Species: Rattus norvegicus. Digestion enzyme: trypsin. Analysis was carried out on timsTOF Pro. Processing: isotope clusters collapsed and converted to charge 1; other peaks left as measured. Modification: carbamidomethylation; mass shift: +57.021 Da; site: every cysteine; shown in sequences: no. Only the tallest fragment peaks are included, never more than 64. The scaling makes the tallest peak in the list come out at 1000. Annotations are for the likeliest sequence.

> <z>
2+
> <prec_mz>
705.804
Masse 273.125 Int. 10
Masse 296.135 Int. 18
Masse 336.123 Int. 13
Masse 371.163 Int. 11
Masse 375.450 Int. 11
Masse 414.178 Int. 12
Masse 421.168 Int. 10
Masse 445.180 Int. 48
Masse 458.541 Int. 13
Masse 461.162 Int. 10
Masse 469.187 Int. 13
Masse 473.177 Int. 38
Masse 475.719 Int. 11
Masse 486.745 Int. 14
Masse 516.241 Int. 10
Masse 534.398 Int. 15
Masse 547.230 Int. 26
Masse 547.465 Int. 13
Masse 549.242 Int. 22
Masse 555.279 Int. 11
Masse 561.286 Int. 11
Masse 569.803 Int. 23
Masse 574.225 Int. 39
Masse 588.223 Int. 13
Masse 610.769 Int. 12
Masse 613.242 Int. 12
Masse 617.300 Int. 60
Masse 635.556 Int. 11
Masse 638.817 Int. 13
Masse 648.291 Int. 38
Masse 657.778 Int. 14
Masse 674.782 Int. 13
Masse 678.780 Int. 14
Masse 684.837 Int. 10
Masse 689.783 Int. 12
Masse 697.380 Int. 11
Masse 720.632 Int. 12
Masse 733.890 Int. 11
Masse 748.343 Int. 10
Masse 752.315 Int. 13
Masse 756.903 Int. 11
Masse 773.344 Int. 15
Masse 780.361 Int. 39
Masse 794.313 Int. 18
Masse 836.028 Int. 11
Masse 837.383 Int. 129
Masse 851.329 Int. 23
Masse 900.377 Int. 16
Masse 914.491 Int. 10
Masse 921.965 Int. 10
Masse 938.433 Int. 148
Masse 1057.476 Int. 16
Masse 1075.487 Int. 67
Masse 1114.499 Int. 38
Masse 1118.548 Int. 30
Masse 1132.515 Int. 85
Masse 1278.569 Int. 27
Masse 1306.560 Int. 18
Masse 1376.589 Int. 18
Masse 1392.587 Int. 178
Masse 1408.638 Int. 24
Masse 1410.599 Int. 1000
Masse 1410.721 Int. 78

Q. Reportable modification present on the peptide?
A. No modifications to list.

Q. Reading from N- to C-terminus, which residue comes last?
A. R (arginine).

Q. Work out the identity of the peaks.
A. 617.300 is y7, 780.361 is y8 +Y, 837.383 is y9 +G, 938.433 is y10 +T, 1075.487 is y11 +H, 1132.515 is y12 +G, 648.291 is y13++ +Y, 336.123 is b3 +DYG, 473.177 is b4 +H, 574.225 is b5 +T, 794.313 is b7 +GY, 851.329 is b8 +G, 1057.476 is y11-H2O, 1114.499 is y12-H2O, 613.242 is b6-H2O, 445.180 is a4, 1410.599 is precursor, 296.135 is internal-GHT

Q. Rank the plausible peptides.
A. DYGHTGYGPSGGSR 99%